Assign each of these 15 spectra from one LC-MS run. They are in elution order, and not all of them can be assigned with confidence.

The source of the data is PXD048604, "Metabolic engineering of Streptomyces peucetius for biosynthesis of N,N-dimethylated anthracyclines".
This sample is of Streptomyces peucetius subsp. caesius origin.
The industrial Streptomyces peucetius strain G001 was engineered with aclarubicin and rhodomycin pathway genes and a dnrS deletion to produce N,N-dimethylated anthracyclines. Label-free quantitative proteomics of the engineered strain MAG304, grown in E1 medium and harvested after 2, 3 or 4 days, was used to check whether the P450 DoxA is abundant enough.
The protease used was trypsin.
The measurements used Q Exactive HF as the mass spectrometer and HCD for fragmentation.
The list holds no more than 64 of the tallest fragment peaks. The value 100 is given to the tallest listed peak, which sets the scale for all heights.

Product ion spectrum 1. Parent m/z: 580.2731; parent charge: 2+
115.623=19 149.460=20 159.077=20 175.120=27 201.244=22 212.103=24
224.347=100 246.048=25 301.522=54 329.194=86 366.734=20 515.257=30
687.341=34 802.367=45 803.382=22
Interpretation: GTAQDTAADGPR
Match probability: 99%
Could also be: none close
Formula: C45H74N16O20
Mass error: +4.4 ppm
Order not shown by the fragments: G1-T2, A3-Q4, T6-A7, A8-D9, G10-P11
Ion assignments: b2 (159.08), y1 (175.12), b3-H2O (212.10), y3 (329.19), y5 (515.26), y7 (687.34), y8 (802.37)

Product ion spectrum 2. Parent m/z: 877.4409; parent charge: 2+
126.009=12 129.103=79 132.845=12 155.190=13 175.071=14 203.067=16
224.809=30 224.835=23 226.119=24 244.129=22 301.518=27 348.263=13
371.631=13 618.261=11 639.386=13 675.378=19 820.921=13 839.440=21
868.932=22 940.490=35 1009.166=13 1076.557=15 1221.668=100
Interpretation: DSSDKPALTGPSEGHKK
Match probability: 90%
Could also be: none close
Formula: C73H120N22O28
Mass error: +1.7 ppm
Order not shown by the fragments: D1-S2, S3-D4, P6-L8, G10-K17
Ion assignments: y1-H2O (129.10), a2 (175.07), b2 (203.07), internal DK (244.13), y13++ (675.38), y8 (839.44), precursor-NH3++ (868.93), y9 (940.49), y12 (1221.67)

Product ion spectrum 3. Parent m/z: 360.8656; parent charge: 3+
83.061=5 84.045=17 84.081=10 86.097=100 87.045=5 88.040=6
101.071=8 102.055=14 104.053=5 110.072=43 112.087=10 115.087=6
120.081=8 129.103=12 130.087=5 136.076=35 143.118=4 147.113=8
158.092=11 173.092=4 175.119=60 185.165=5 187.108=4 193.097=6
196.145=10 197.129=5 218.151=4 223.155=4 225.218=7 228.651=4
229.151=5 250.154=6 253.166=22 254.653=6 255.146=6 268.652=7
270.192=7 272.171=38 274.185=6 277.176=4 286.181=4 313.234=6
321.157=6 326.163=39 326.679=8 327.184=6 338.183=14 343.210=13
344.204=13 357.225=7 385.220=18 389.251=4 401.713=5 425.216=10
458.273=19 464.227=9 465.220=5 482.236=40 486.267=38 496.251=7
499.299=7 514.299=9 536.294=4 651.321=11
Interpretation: LRSELGSYR
Match probability: 99%
Could also be: none close
Formula: C46H77N15O15
Mass error: +2.4 ppm
Protein match: SEC-C domain-containing protein (OGH68_12980, A0ABY6I8J0)
Position in protein: 205-213
Order not shown by the fragments: L1-R2
Ion assignments: imm E-H2O (84.05), imm L/I (86.10), imm E (102.06), imm R-NH3 (112.09), imm Y (136.08), y1-NH3 (158.09), y1 (175.12), b2-NH3 (253.17), b2 (270.19), y2-NH3 (321.16), y2 (338.18), b3 (357.23), y3 (425.22), a4 (458.27), y4-H2O (464.23), y4 (482.24), b4 (486.27)

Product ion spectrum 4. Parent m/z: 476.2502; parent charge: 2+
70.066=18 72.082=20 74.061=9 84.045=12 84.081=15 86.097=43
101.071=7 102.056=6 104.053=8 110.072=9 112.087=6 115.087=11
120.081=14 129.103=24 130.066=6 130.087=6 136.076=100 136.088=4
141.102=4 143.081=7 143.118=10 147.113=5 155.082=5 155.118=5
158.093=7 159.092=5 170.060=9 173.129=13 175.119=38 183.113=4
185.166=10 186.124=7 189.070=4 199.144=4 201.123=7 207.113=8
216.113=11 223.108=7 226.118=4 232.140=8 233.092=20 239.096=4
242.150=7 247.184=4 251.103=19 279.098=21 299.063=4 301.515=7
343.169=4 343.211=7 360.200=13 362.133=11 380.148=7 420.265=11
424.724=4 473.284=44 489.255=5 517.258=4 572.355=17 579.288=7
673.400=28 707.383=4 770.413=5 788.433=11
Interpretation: YDTVIQGR
Match probability: 99%
Could also be: none close
Formula: C41H66N12O14
Mass error: +3.9 ppm
Order not shown by the fragments: none
Ion assignments: imm V (72.08), imm T (74.06), imm Q-NH3 (84.05), imm L/I (86.10), imm Q (101.07), imm R-NH3 (112.09), imm Y (136.08), y1-NH3 (158.09), internal TV-CO (173.13), y1 (175.12), internal TV-H2O (183.11), internal TV (201.12), y2 (232.14), internal IQ (242.15), a2 (251.10), b2 (279.10), y3-NH3 (343.17), y3 (360.20), b3-H2O (362.13), b3 (380.15), y4 (473.28), y5 (572.36), y6 (673.40), y7-H2O (770.41), y7 (788.43)

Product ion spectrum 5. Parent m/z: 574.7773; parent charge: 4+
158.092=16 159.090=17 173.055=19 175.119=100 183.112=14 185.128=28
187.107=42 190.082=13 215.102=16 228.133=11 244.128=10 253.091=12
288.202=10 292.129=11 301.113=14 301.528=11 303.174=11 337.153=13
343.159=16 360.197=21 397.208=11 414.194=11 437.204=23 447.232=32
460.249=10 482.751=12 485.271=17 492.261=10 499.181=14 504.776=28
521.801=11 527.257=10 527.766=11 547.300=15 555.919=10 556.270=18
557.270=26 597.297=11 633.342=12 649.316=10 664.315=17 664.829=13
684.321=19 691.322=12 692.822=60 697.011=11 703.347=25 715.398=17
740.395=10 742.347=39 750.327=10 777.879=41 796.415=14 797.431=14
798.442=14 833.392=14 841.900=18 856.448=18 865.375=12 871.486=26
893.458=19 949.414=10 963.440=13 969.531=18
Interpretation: GDQVDVQAVGHTDRDGTAPMAR
Match probability: 90%
Could also be: none close
Formula: C92H150N32O35S
Mass error: +6.0 ppm
Order not shown by the fragments: G1-D2, V4-V6, A8-V9, H11-D15, G16-M20
Ion assignments: y1-NH3 (158.09), b2 (173.06), y1 (175.12), internal AVG (228.13), b3 (301.11), internal DQV (343.16), y12++ (664.32), b20+++ (684.32), y13++ (692.82), y7 (703.35), b7 (742.35), y15++ (777.88), y16-NH3++ (833.39), y16++ (841.90)

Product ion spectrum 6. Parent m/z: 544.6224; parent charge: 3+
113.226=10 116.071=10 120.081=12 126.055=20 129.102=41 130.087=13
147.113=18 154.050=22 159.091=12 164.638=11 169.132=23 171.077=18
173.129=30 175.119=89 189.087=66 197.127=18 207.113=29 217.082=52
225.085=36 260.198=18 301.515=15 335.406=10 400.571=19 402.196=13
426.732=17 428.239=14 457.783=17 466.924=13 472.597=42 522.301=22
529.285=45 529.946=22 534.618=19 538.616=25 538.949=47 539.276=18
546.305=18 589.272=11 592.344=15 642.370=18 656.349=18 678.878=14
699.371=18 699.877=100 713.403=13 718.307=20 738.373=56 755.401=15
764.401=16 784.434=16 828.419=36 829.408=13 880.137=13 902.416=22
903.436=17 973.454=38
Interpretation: SESERELAALTNRR
Match probability: 99%
Could also be: none close
Formula: C65H114N24O25
Mass error: +4.1 ppm
Protein match: Cellulose-binding protein (OGH68_25175, A0ABY6IFF8)
Position in protein: 255-268
Order not shown by the fragments: S1-E2, S3-R5, L7-A8, T11-R13
Ion assignments: y1 (175.12), a2 (189.09), b2 (217.08), y3-NH3 (428.24), y8++ (457.78), y12+++ (472.60), y9++ (522.30), y4-NH3 (529.29), precursor-H2O+++ (538.62), precursor-NH3+++ (538.95), y4 (546.31), y5-NH3 (642.37), y11-NH3++ (656.35), y12-H2O++ (699.37), y12-NH3++ (699.88), y6-NH3 (713.40), b6 (718.31), y13-NH3++ (764.40), y7-NH3 (784.43), b8 (902.42), b9 (973.45)

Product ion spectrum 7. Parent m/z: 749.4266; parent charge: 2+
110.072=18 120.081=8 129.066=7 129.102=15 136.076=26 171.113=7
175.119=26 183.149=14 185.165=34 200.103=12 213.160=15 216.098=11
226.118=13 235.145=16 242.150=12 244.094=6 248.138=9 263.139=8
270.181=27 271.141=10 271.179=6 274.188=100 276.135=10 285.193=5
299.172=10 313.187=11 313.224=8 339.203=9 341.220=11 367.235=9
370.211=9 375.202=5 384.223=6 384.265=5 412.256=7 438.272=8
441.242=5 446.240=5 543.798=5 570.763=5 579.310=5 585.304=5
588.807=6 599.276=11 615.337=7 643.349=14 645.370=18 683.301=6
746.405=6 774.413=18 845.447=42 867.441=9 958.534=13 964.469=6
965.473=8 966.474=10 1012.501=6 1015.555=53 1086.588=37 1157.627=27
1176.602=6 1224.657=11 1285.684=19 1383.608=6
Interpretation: VLGAAAGLAEGAKDVR
Match probability: 99%
Could also be: none close
Formula: C64H112N20O21
Mass error: +5.0 ppm
Order not shown by the fragments: V1-L2, G11-D14
Ion assignments: internal GA (129.07), internal LG (171.11), y1 (175.12), a2 (185.17), internal GAA (200.10), b2 (213.16), internal LGA (242.15), b3 (270.18), internal GAAA (271.14), y2 (274.19), internal LGAA (313.19), a4 (313.22), b4 (341.22), b5 (412.26), y11++ (543.80), y14++ (643.35), y6 (645.37), y7 (774.41), y8 (845.45), y9 (958.53), y10 (1015.56), y11 (1086.59), y12 (1157.63), b14 (1224.66), y14 (1285.68)

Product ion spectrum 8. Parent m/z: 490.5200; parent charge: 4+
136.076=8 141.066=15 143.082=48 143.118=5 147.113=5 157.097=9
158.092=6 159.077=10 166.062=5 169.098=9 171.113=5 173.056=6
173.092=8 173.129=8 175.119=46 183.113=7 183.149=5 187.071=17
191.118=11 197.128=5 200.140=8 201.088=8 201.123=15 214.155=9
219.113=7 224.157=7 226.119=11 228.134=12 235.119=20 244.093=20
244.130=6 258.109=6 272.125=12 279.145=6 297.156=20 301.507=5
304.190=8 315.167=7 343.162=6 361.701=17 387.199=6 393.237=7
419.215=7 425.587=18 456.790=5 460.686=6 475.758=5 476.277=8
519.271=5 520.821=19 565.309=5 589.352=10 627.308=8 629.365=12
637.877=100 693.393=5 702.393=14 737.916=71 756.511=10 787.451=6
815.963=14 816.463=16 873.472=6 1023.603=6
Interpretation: AAADGVAEPHQLQQLVRR
Match probability: 99%
Could also be: none close
Formula: C83H139N29O26
Mass error: +3.2 ppm
Order not shown by the fragments: L12-R17
Ion assignments: b2 (143.08), internal VA-CO (143.12), internal GV (157.10), y1-NH3 (158.09), internal AD-CO (159.08), internal VA (171.11), internal DG (173.06), internal AE-CO (173.09), y1 (175.12), internal AD (187.07), internal AE (201.09), internal GVA (228.13), internal PH (235.12), internal ADG (244.09), internal AAD (258.11), internal DGV (272.13), internal ADGV (343.16), y9+++ (393.24), y10+++ (425.59), y7++ (456.79), y8++ (520.82), y9++ (589.35), y10-NH3++ (629.37), y10++ (637.88), y11-H2O++ (693.39), y11++ (702.39), y12++ (737.92), y13++ (787.45), y14++ (815.96), y14++ isotope (816.46), y15++ (873.47), y8-NH3 (1023.60)

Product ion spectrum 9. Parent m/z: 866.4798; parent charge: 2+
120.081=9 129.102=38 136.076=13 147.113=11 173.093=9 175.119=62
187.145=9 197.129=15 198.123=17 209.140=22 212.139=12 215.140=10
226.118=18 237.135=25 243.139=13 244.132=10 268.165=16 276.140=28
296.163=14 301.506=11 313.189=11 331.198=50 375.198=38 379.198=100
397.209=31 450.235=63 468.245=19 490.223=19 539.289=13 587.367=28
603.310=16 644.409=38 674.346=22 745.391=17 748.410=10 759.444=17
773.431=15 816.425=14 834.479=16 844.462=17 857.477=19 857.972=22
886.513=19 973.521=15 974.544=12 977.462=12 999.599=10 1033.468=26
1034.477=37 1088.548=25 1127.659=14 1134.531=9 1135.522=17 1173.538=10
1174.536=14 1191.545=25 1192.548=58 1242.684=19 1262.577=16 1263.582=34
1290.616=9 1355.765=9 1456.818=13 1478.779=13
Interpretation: M(+15.99)KTIDQLLADGVAGKR
Match probability: 99%
Could also be: none close
Formula: C73H130N22O24S
Mass error: +5.9 ppm
Order not shown by the fragments: M1-K2, A9-D10, G11-K15
Ion assignments: y1 (175.12), b2-CH4SO (212.14), b2 (276.14), b3-CH4SO (313.19), y6 (587.37), y8 (773.43), precursor-CH4SO++ (834.48), precursor-H2O++ (857.48), precursor-NH3++ (857.97), y9 (886.51), y10 (999.60), y11 (1127.66), y12 (1242.68), y13 (1355.77), y14 (1456.82)

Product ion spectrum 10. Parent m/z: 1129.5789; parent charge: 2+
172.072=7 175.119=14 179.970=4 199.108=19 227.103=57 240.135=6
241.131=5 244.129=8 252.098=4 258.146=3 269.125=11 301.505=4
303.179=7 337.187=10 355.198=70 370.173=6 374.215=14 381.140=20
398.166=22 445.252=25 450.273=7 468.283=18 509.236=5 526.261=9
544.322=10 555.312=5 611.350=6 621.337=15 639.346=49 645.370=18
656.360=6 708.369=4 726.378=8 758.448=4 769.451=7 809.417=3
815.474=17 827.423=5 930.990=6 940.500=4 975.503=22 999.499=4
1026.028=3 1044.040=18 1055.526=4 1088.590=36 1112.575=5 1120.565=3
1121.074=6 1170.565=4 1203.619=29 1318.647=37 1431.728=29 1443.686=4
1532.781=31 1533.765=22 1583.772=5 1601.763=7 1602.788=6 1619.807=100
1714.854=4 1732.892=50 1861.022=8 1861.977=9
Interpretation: GNPEKISTLDDLC(+57.02)GLTVAAQR
Match probability: 99%
Could also be: none close
Formula: C94H160N28O34S
Mass error: +2.7 ppm
Order not shown by the fragments: G1-N2
Ion assignments: b2 (172.07), y1 (175.12), internal PE-CO (199.11), internal PE (227.10), internal EK-H2O (240.14), a3 (241.13), b3-NH3 (252.10), internal EK (258.15), b3 (269.13), y2 (303.18), internal PEK-H2O (337.19), internal PEK (355.20), a4 (370.17), y3 (374.22), b4-NH3 (381.14), b4 (398.17), y4 (445.25), internal PEKI (468.28), b5-NH3 (509.24), b5 (526.26), y5 (544.32), internal PEKIS (555.31), a6 (611.35), b6-H2O (621.34), b6 (639.35), y6 (645.37), internal PEKIST (656.36), b7-H2O (708.37), b7 (726.38), y7 (758.45), b8-H2O (809.42), y8 (815.47), b8 (827.42), y17++ (930.99), b9 (940.50), y9 (975.50), y19++ (1044.04), b10 (1055.53), y10 (1088.59), precursor-H2O++ (1120.57), precursor-NH3++ (1121.07), b11 (1170.57), y11 (1203.62), y12 (1318.65), y13 (1431.73), b13 (1443.69), y14 (1532.78), y15-NH3 (1602.79), y15 (1619.81), b16 (1714.85), y16 (1732.89)

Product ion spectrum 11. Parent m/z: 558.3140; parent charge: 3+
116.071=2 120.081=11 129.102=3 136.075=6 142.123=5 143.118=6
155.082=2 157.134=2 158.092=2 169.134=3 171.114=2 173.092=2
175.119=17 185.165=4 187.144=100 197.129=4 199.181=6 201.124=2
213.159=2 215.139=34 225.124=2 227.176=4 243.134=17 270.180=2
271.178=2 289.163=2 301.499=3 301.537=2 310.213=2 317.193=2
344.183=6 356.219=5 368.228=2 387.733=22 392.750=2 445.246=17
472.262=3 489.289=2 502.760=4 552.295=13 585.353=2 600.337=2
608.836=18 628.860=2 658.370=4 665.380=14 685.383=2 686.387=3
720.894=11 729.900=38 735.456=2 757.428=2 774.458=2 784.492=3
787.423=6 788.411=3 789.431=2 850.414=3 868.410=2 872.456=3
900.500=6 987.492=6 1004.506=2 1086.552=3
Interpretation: TIELLVDDATLASRR
Match probability: 99%
Could also be: none close
Formula: C71H125N21O25
Mass error: +2.8 ppm
Protein match: Dihydroxy-acid dehydratase (ilvD, A0ABY6I9G1)
Position in protein: 561-575
Order not shown by the fragments: T1-I2, A9-L11, A12-R14
Ion assignments: internal AT-H2O (155.08), y1-NH3 (158.09), internal AT (173.09), y1 (175.12), internal LV-CO (185.17), a2 (187.14), b2-H2O (197.13), internal LL-CO (199.18), internal LV (213.16), b2 (215.14), internal IE-H2O (225.12), internal LL (227.18), internal IE (243.13), b3 (344.18), internal IEL (356.22), y7++ (387.73), y8++ (445.25), y4-NH3 (472.26), y4 (489.29), y9++ (502.76), y10++ (552.30), y5-NH3 (585.35), y11++ (608.84), y12++ (665.38), y13-H2O++ (720.89), y13++ (729.90), y7-NH3 (757.43), y7 (774.46), y8-NH3 (872.46), y9-NH3 (987.49), y9 (1004.51), y10-NH3 (1086.55)

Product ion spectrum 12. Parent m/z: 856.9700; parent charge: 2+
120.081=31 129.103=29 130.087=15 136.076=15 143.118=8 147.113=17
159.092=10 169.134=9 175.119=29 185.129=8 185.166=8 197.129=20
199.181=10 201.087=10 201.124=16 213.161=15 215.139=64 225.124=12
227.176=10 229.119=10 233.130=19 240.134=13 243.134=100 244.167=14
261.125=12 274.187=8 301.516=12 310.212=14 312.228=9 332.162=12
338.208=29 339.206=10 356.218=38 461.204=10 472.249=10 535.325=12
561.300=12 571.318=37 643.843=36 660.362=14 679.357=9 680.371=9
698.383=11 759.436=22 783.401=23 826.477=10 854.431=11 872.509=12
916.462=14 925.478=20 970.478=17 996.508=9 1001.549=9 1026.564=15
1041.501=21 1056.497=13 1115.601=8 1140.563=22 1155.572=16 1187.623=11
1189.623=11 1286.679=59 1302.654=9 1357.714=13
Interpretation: ELLAPYAEKYFAAVK
Match probability: 99%
Could also be: none close
Formula: C83H125N17O22
Mass error: +4.0 ppm
Protein match: Aminopeptidase N (pepN, A0ABY6I568)
Position in protein: 772-786
Order not shown by the fragments: E1-L2, A7-E8, F11-V14
Ion assignments: imm F (120.08), y1-H2O (129.10), y1-NH3 (130.09), imm Y (136.08), y1 (147.11), internal LA (185.13), internal LL-CO (199.18), internal AE (201.09), a2 (215.14), b2-H2O (225.12), internal LL (227.18), internal PY-CO (233.13), b2 (243.13), internal PY (261.13), internal APY (332.16), b3-H2O (338.21), b3 (356.22), internal PYAE (461.20), y5 (535.33), y11++ (643.84), y12++ (679.36), y6 (698.38), y7 (826.48), y9 (1026.56), y10 (1189.62), y11 (1286.68), y12 (1357.71)
Probable second peptide in the scan: VLVVGNPANTNALIAQAAAPDVPAER [z=3] - y1 (175.12), b2 (213.16), b3 (312.23), y4 (472.25), y5 (571.32), y7 (783.40), y8 (854.43), y9 (925.48), y10 (996.51)

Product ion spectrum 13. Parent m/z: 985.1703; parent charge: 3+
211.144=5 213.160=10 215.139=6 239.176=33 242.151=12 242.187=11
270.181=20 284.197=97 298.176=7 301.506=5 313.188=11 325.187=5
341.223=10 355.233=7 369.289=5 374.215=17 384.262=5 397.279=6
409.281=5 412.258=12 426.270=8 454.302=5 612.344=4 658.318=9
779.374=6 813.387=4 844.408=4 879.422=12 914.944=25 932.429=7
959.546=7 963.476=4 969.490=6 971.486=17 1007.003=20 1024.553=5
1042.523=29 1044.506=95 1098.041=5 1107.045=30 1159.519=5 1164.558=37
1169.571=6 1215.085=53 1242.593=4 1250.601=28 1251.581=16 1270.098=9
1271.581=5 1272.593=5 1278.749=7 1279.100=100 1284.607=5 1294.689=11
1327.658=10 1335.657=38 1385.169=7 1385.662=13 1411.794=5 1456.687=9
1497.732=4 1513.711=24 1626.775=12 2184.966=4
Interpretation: LAVLGATDEAAIAAELERDPSATGQEGAAR
Match probability: 99%
Could also be: none close
Formula: C123H205N37O47
Mass error: +3.5 ppm
Order not shown by the fragments: L1-V3, A14-E17, R18-D19, P20-E26, G27-R30
Ion assignments: internal VL (213.16), internal LGA (242.15), internal VLG (270.18), b3 (284.20), a4 (369.29), y4 (374.22), b4 (397.28), b5 (454.30), y13++ (658.32), y17++ (879.42), y18++ (914.94), y19++ (971.49), y20++ (1007.00), y21++ (1042.52), y11 (1044.51), y22-H2O++ (1098.04), y22++ (1107.05), y23++ (1164.56), y24++ (1215.09), y25++ (1250.60), y26-H2O++ (1270.10), y26++ (1279.10), y27++ (1335.66)

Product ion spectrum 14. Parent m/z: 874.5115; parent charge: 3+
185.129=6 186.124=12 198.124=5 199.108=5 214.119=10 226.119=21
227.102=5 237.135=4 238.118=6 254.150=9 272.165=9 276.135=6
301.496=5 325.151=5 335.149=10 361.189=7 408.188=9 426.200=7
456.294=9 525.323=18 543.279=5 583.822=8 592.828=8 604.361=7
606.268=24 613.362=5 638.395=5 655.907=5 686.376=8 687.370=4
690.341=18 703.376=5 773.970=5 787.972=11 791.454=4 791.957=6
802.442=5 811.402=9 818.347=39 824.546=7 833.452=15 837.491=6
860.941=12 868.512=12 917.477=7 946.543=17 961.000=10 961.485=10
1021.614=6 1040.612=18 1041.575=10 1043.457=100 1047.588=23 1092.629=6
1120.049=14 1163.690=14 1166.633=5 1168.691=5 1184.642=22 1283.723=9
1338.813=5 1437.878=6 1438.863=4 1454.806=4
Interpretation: RLVLQTITDKGIVHTLFTEIAPR
Match probability: 99%
Could also be: none close
Formula: C119H201N33O33
Mass error: +2.4 ppm
Protein match: Large ribosomal subunit protein bL17 (rplQ, A0ABY6IA28)
Position in protein: 64-86
Order not shown by the fragments: R1-I7, T8-D9, T18-E19, I20-R23
Ion assignments: y4 (456.29), y10-H2O++ (583.82), y10++ (592.83), b11-H2O++ (604.36), b11++ (613.36), y6 (686.38), b14++ (787.97), y14++ (791.45), y14++ isotope (791.96), b7 (824.55), y7 (833.45), precursor-H2O+++ (868.51), y8 (946.54), b9 (1040.61), y9 (1047.59), y10-H2O (1166.63), b10 (1168.69), y10 (1184.64), y11 (1283.72), b12 (1338.81), b13 (1437.88)

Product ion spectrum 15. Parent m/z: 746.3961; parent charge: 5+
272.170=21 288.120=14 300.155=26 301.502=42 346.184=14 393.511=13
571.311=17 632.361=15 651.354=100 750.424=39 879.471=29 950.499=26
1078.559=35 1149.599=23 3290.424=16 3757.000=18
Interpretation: LADTAVLTSDNPRGEDPLAILATMLAGAAEVPIHER
Match probability: 60%
Could also be: none close
Ion assignments: internal ADT (288.12), b3 (300.16), b6 (571.31), y5 (651.35), y6 (750.42), y7 (879.47), y8 (950.50), y10 (1078.56), y11 (1149.60)